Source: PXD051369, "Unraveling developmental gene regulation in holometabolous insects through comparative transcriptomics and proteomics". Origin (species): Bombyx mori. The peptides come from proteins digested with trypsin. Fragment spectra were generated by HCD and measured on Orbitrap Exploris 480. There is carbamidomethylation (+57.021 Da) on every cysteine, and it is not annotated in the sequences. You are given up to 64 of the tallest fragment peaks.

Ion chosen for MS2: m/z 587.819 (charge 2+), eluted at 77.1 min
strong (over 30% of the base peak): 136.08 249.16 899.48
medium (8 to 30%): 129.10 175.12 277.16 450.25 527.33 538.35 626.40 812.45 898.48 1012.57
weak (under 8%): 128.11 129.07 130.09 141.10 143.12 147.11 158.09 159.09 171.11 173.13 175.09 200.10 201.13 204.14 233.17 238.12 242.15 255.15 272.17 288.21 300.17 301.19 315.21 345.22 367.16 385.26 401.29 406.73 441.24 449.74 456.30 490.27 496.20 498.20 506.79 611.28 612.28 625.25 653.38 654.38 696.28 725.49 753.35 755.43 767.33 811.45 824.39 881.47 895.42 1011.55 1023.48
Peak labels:
- 175.12: y1
- 288.21: y2
- 401.29: y3
- 538.35: y4
- 653.38: y5
- 811.45: y7
- 898.48: y8
- 449.74: y8^2
- 277.16: b2
- 158.09: y1-NH3
- 249.16: a2
- 173.13: LS-CO internal
- 201.13: LS internal
- 136.08: Imm-Y
First choice: YLSGTDHIIR
Estimated confidence: near certain, 99%
Alternatives: none found
Explained intensity: 46%; Bond coverage: 7 of 9; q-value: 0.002; Organism: Bombyx mori; Cleavage: one end was not made by the enzyme; Residues the ladder does not order: Y1-L2, G4-T5